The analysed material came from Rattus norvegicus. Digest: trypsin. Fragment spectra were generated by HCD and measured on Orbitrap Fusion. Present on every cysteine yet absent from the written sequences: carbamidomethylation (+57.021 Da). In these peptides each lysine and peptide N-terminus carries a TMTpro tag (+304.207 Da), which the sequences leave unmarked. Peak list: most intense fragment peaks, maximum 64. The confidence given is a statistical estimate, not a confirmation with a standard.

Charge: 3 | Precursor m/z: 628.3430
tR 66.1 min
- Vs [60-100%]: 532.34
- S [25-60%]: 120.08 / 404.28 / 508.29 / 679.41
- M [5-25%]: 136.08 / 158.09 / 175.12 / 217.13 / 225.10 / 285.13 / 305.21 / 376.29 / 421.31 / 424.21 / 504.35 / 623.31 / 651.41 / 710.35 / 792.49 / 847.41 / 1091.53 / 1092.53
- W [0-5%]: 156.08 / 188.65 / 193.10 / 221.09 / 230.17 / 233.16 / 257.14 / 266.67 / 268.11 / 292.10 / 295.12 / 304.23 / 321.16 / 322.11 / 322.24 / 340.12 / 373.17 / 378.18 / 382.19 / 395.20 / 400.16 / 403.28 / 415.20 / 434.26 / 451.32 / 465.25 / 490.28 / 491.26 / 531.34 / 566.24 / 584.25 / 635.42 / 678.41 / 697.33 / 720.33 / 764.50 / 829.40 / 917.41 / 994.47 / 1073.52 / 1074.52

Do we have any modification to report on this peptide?
None to report.

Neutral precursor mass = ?
1882.007 Da = 3 × (m/z − 1.00728).

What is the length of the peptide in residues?
Residue count: 13.

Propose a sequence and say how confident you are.
VQFIPFHSDLGYR
Probability: 0.99

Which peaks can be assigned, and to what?
120.08 → immonium F
136.08 → immonium Y
158.09 → y(1)-NH3
175.12 → y(1)
193.10 → internal GY-CO
221.09 → internal GY
225.10 → internal HS
257.14 → internal FH-CO
285.13 → internal FH
305.21 → whole tag
321.16 → y(2)-NH3
322.11 → internal HSD-H2O
340.12 → internal HSD
373.17 → internal SDLG
376.29 → a(1)
378.18 → y(3)-NH3
382.19 → internal PFH
395.20 → y(3)
404.28 → b(1)
415.20 → y(7)-H2O^2
424.21 → y(7)^2
490.28 → y(4)-H2O
491.26 → y(4)-NH3
504.35 → a(2)
508.29 → y(4)
532.34 → b(2)
584.25 → internal PFHSD
623.31 → y(5)
651.41 → a(3)
679.41 → b(3)
697.33 → internal PFHSDL
710.35 → y(6)
764.50 → a(4)
792.49 → b(4)
829.40 → y(7)-H2O
847.41 → y(7)
994.47 → y(8)
1073.52 → y(9)-H2O
1074.52 → y(9)-H2O iso1
1091.53 → y(9)
1092.53 → y(9) iso1

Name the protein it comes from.
Lysophosphatidylserine lipase ABHD12 (Abhd12, Q6AYT7), residues 359 to 371; it is shared, with other genes numbering 1.

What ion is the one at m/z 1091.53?
m/z 1091.53 is y(9): the last 9 residues (PFHSDLGYR), charge 1+.

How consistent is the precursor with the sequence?
The computed m/z is 628.3427; the error is therefore +0.5 ppm.